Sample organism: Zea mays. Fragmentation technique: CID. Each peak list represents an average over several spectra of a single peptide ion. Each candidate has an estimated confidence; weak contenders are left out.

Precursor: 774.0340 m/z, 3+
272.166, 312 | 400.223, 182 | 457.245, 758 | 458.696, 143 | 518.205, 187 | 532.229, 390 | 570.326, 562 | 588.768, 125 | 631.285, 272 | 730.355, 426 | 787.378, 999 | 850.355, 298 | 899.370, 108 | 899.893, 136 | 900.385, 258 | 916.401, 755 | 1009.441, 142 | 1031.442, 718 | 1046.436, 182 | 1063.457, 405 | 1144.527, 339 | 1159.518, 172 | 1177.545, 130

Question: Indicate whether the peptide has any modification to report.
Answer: Yes, it carries carbamidomethylation on C16.

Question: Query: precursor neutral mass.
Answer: 2319.080 Da, found by subtracting 1.00728 from the m/z and multiplying the difference by 3.

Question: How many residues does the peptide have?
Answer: The peptide is 21 residues long.

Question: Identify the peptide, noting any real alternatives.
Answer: VESSDLGNNFLLDEGC[+57.0215]LGQPR (confident, 99%)

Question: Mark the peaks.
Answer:
* 272.166 = y2
* 400.223 = y3
* 457.245 = y4
* 518.205 = b5
* 570.326 = y5
* 631.285 = b6
* 730.355 = y6
* 787.378 = y7
* 899.370 = b9-NH3
* 916.401 = b9
* 1031.442 = y9
* 1046.436 = b10-NH3
* 1063.457 = b10
* 1144.527 = y10
* 1159.518 = b11-NH3

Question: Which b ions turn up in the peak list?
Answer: b5, b6, b9 and b10.

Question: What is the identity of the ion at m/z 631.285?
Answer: The ion b6 accounts for m/z 631.285: the first 6 residues (VESSDL), charge 1+.

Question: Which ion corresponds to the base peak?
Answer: It is y7 at m/z 787.378: the last 7 residues (GCLGQPR), charge 1+.

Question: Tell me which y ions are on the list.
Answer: y2, y3, y4, y5, y6, y7, y9 and y10.